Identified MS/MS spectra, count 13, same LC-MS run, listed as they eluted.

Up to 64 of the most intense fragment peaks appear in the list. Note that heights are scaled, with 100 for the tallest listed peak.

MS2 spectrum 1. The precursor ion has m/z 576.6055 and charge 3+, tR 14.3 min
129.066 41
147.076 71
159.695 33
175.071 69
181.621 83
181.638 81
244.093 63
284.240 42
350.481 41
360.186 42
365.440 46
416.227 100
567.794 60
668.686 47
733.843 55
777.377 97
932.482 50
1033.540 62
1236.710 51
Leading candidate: SSSSSSATTAETSKPSGR, probability 90%
Mods: none
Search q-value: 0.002
Explained peaks:
416.227: y4
777.377: y16++
147.076: a2
175.071: b2
244.093: b3-H2O
1033.540: y10
567.794: y11++
932.482: y9

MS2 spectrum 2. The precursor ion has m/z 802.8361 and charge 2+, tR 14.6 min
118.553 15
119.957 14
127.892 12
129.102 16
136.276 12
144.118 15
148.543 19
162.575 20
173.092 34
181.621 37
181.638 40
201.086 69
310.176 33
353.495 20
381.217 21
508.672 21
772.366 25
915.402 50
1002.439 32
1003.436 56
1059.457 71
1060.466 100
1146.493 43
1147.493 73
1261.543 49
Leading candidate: AEGSNSGSGSSSSEAYK, probability 90%
Mods: none
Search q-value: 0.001
Explained peaks:
1059.457: y11
201.086: b2
915.402: y9
1146.493: y12
173.092: a2
310.176: y2
1002.439: y10
381.217: y3
129.102: y1-H2O

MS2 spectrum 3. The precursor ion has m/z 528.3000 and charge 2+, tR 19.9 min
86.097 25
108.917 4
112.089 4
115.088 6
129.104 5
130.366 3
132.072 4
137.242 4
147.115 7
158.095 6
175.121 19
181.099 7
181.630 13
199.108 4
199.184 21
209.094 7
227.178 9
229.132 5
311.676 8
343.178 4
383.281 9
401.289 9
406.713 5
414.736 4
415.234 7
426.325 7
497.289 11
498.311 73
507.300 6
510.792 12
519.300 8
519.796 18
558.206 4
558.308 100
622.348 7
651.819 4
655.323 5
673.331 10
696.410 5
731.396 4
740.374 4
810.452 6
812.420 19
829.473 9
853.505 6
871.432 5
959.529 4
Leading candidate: LIRDPTNAR, probability 99%
Mods: none
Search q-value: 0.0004
Explained peaks:
558.308: y5
498.311: b4
86.097: imm(L/I)
199.184: a2
812.420: y7-NH3
175.121: y1
519.796: prec-NH3++
673.331: y6
227.178: b2
383.281: b3
519.300: prec-H2O++
181.099: int PT-H2O
810.452: b7
158.095: y1-NH3
229.132: y2-NH3
406.713: y7-NH3++
696.410: b6
655.323: y6-H2O
199.108: int PT
343.178: y3-NH3
112.089: imm(R-NH3)

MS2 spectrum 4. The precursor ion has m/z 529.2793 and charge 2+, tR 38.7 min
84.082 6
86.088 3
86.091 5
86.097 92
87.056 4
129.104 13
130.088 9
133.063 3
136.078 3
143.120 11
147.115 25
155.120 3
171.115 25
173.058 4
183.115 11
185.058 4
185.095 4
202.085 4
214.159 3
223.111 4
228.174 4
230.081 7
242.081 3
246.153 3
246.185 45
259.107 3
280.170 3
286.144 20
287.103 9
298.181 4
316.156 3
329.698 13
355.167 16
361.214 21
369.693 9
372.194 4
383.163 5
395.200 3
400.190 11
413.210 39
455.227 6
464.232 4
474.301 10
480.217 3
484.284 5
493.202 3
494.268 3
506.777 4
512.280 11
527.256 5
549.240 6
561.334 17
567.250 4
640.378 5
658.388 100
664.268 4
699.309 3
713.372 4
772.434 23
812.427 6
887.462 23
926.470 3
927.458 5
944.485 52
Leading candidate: LGDNPSIDVK, probability 99%
Mods: none
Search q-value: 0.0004
Explained peaks:
658.388: y6
86.097: imm(L/I)
944.485: y9
246.185: y2
413.210: int PSID
147.115: y1
171.115: b2
887.462: y8
772.434: y7
361.214: y3
286.144: b3
561.334: y5
329.698: y6++
129.104: y1-H2O
143.120: a2
512.280: int PSIDV
400.190: b4
474.301: y4
287.103: int GDN
130.088: y1-NH3
230.081: int DN
84.082: imm(K-NH3)
927.458: y9-NH3
640.378: y6-H2O
383.163: b4-NH3
464.232: y9-NH3++
372.194: a4
185.095: int PS
87.056: imm(N)
173.058: int GD
298.181: int PSI
228.174: y2-H2O
567.250: b6-NH3
202.085: int DN-CO
316.156: int SID
480.217: b5-NH3
926.470: y9-H2O
280.170: int PSI-H2O

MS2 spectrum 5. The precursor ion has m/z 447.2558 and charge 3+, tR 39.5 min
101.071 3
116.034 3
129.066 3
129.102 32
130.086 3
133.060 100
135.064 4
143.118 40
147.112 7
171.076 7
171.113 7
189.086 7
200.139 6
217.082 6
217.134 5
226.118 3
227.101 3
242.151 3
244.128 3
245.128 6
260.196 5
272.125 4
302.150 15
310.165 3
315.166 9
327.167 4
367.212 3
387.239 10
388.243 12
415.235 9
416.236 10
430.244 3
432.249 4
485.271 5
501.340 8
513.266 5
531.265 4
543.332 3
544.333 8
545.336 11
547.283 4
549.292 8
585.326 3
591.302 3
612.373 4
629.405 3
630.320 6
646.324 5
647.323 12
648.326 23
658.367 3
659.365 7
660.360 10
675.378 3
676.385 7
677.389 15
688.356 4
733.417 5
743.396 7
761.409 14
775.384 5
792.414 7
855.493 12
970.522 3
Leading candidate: GLAKDPEQGALLK, probability 95%
Mods: none
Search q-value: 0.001
Explained peaks:
143.118: a2
129.102: y1-H2O
855.493: y8
501.340: y5
171.113: b2
147.112: y1
485.271: b5
260.196: y2
612.373: y6-NH3
970.522: y9
242.151: b3
629.405: y6
130.086: y1-NH3
585.326: y11++
101.071: imm(Q)

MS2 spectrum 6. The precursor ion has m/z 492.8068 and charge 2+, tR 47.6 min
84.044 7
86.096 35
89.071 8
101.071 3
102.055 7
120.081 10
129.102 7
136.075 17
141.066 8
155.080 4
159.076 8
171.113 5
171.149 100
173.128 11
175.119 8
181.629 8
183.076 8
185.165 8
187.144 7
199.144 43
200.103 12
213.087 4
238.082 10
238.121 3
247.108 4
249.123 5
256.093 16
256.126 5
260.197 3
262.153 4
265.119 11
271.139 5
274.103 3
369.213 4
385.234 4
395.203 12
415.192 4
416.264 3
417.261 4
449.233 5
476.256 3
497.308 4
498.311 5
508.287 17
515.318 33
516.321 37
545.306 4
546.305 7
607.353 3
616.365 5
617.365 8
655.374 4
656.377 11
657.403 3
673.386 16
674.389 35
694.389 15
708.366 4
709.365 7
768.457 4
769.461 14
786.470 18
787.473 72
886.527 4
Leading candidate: VVIGTPGTLK, probability 99%
Mods: none
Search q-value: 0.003
Explained peaks:
171.149: a2
199.144: b2
86.096: imm(L/I)
515.318: y5
786.470: y8
673.386: y7
129.102: y1-H2O
616.365: y6
497.308: y5-H2O
369.213: int IGTP
768.457: y8-H2O
655.374: y7-H2O
260.197: y2

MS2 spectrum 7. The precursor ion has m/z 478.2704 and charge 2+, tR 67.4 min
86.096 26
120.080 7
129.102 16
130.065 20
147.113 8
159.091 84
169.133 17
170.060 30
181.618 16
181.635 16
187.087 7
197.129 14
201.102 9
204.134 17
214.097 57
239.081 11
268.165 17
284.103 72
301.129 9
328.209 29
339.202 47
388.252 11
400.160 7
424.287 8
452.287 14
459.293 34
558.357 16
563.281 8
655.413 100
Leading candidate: WNPVAAIGK, probability 99%
Mods: none
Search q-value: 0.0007
Explained peaks:
655.413: y7
159.091: imm(W)
284.103: b2-NH3
339.202: int PVAA
459.293: y5
328.209: y7++
86.096: imm(L/I)
169.133: int PV-CO
204.134: y2
268.165: int PVA
558.357: y6
129.102: y1-H2O
197.129: int PV
452.287: int PVAAI
388.252: y4
301.129: b2
147.113: y1

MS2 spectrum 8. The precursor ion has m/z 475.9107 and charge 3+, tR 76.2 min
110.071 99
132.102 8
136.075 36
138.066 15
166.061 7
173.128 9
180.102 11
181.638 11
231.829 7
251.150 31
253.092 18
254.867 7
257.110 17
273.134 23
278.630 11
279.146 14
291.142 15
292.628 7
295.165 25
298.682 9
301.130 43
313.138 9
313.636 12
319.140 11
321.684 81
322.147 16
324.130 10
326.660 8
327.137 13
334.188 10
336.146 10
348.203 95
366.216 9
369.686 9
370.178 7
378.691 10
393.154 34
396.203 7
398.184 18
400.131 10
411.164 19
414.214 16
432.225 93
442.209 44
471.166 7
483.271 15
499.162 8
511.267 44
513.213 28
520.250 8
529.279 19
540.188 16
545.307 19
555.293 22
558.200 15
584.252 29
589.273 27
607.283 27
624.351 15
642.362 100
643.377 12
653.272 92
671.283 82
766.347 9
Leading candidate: LM[+15.9949]HDASLPLHYL, probability 99%
Mods: oxidation on M2
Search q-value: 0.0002
Explained peaks:
642.362: y5
110.071: imm(H)
348.203: int PLH
432.225: y3
653.272: b6-H2O
671.283: b6
321.684: y5++
511.267: int PLHY
301.130: int HY
136.075: imm(Y)
251.150: int LH
584.252: b5
513.213: b4
607.283: b6-CH4SO
295.165: y2
273.134: int HY-CO
411.164: int HDAS
545.307: y4
398.184: b3
253.092: int HD
257.110: b4++
414.214: y3-H2O
327.137: b6-H2O++
400.131: int M[+15.9949]HD
334.188: b3-CH4SO
336.146: b6++
324.130: int HDA
766.347: b7-H2O
132.102: y1
520.250: b5-CH4SO
471.166: int M[+15.9949]HDA
292.628: b5++

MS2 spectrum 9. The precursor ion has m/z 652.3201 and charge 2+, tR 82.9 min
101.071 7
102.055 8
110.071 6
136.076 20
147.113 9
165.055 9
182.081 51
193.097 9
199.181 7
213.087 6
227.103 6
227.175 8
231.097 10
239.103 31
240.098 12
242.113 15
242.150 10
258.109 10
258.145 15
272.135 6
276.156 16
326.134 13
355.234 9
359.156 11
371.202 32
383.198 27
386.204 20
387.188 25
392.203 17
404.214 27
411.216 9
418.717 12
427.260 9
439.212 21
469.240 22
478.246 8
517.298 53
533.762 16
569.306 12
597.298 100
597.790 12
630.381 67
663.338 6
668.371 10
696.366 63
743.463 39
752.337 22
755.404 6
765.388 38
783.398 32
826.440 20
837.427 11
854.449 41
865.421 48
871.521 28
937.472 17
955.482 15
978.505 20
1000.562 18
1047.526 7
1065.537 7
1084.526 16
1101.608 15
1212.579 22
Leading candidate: MGLHPSEIISGY, probability 99%
Mods: none
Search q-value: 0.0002
Taxon: Arabidopsis thaliana
Explained peaks:
182.081: y1
865.421: b8
239.103: y2
752.337: b7
439.212: b4
978.505: b9
136.076: imm(Y)
326.134: y3
837.427: a8
411.216: a4
102.055: imm(E)
1047.526: b10-H2O
1065.537: b10
663.338: y6-H2O
110.071: imm(H)

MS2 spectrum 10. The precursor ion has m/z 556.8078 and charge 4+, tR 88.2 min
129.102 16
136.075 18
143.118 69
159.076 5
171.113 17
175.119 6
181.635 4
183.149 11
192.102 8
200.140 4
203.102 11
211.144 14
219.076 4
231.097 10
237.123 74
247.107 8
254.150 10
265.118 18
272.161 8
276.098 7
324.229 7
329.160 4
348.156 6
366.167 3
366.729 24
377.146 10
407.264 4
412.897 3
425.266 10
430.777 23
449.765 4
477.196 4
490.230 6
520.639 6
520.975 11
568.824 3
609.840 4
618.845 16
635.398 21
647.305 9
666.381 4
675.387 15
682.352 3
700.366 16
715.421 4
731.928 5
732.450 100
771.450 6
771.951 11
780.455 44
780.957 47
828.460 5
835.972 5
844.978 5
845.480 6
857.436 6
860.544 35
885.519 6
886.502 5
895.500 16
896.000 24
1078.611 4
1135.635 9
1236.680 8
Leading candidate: GITYTEPLLTGW[+31.9898]KPPLHIR, probability 90%
Mods: dioxidation on W12
Taxon: Arabidopsis thaliana
Explained peaks:
732.450: y6
237.123: int TY-CO
143.118: a2
780.957: y13++ iso1
780.455: y13++
860.544: y7
896.000: y15++ iso1
366.729: y6++
430.777: y7++
635.398: y5
265.118: int TY
136.075: imm(Y)
171.113: b2
895.500: y15++
700.366: int PLLTGW[+31.9898]
618.845: y10++
675.387: y11++
211.144: int PL
183.149: int PL-CO
203.102: int TE-CO
231.097: int TE
377.146: int TGW[+31.9898]
425.266: y3
254.150: b3-H2O
1135.635: y9
647.305: b6-H2O
247.107: int TY-H2O
272.161: b3
1236.680: y10
276.098: int GW[+31.9898]
324.229: int PLL
348.156: int TYT-H2O
857.436: b8-H2O
175.119: y1
490.230: int LTGW[+31.9898]
845.480: y14++ iso1
520.639: y13+++
771.450: y13-H2O++
844.978: y14++
886.502: y15-H2O++
835.972: y14-H2O++
159.076: int TG
731.928: y12++
715.421: y6-NH3
666.381: y11-H2O++
609.840: y10-H2O++
1078.611: y8
412.897: y10+++
366.167: int TYT

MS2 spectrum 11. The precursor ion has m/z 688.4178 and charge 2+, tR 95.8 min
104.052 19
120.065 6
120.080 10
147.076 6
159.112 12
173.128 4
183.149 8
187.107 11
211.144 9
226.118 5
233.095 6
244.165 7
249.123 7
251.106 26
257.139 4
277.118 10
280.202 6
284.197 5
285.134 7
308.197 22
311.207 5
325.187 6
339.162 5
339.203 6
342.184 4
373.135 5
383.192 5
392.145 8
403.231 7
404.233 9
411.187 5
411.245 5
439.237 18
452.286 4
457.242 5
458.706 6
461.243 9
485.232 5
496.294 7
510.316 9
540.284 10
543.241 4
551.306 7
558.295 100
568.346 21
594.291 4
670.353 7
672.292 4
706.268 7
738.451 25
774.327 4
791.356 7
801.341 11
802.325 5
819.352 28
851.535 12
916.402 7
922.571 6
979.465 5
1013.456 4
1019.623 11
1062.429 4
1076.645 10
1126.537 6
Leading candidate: SVLGPALGLPLNPK, probability 99%
Mods: none
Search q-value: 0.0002
Explained peaks:
738.451: y7
568.346: y5
159.112: a2
851.535: y8
187.107: b2
1019.623: y10
1076.645: y11
510.316: y10++
244.165: y2
339.203: b4-H2O
325.187: int PLN
922.571: y9
226.118: int GPA
284.197: int LGL
452.286: int PALGL

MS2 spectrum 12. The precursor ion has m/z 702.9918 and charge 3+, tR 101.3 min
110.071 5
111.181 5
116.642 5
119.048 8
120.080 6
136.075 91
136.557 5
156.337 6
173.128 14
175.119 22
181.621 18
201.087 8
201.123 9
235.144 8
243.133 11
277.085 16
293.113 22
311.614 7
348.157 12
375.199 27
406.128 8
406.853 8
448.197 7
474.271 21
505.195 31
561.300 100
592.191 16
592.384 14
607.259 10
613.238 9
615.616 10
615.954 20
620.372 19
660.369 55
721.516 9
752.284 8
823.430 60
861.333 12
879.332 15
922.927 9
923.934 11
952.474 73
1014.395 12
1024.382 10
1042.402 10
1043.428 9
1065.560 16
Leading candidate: SIM[+15.9949]EEADSYIEYVSVAER, probability 90%
Mods: oxidation on M3
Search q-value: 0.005
Taxon: Arabidopsis thaliana
Explained peaks:
561.300: y5
136.075: imm(Y)
952.474: y8
823.430: y7
660.369: y6
375.199: y3
175.119: y1
293.113: int EY
474.271: y4
1065.560: y9
277.085: int M[+15.9949]E
879.332: b8
173.128: a2
348.157: b3
861.333: b8-H2O
243.133: int IE
1024.382: b9-H2O
1042.402: b9
201.123: b2
406.128: int M[+15.9949]EE
201.087: int EA

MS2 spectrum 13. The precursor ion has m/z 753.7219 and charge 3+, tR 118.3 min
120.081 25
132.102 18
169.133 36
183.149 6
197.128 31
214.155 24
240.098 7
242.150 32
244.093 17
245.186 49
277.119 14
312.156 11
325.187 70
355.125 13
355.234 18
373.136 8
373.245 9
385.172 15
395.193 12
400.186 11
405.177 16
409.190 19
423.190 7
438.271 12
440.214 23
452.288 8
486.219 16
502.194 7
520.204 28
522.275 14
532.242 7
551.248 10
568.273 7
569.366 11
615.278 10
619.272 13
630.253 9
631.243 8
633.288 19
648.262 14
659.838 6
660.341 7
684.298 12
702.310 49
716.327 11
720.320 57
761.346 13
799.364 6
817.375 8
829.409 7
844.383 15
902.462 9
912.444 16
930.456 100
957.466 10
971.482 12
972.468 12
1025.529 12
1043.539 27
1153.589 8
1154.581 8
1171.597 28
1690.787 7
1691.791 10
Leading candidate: TPTADFSPILQFEQDPVQIL, probability 99%
Mods: none
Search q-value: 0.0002
Explained peaks:
930.456: b9
325.187: int PVQ
720.320: b7
245.186: y2
702.310: b7-H2O
169.133: int PV-CO
242.150: int LQ
197.128: int PV
520.204: int FEQD
1171.597: b11
1043.539: b10
120.081: imm(F)
214.155: int LQ-CO
440.214: int QDPV
633.288: b6
355.234: y3-H2O
132.102: y1
244.093: int QD
486.219: b5
405.177: int QFE
912.444: b9-H2O
385.172: int PTAD
277.119: int FE
355.125: int EQD-H2O
619.272: int PTADFS
438.271: int PVQI
1025.529: b10-H2O
569.366: y5
312.156: int DPV
615.278: b6-H2O
1691.791: b15 iso1
902.462: a9
373.245: y3
1154.581: b11-NH3
373.136: int EQD
817.375: b8
452.288: int PILQ
1153.589: b11-H2O
1690.787: b15
532.242: int PTADF
799.364: b8-H2O

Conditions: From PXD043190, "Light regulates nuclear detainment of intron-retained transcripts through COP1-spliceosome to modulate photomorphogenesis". Sampled organism(s): Arabidopsis thaliana. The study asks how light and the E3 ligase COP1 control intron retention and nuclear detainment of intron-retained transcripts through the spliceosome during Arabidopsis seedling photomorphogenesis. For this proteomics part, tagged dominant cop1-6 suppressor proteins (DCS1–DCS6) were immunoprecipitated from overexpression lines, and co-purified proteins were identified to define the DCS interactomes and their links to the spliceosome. Recorded for this sample: genotype: DCS2 overexpression (YFP tag); treatment: immunoprecipitation bait DCS2 (YFP tag). Enzymatic digestion was performed using trypsin. Instrument = Orbitrap Fusion; fragmentation = HCD.